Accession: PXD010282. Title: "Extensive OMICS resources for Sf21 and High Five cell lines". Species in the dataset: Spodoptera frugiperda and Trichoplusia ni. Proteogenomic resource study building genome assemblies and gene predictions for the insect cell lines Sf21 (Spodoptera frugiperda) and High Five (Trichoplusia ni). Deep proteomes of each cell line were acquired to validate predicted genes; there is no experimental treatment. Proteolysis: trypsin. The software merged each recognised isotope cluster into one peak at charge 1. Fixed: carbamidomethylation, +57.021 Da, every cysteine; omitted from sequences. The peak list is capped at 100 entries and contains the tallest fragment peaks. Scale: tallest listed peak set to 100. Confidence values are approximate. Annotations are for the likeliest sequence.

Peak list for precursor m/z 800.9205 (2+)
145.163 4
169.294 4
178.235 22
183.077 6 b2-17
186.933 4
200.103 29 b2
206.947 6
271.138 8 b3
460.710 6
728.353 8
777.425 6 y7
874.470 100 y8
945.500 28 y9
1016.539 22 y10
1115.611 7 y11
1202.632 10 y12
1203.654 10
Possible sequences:
  AQAQSVAAPGPTIFDK	99%
Mods: none; Explained intensity: 77%; Bonds covered: 8 of 15; Precursor neutral mass: 1599.826 Da; Stretches of unproven order: A1-Q2, G10-K16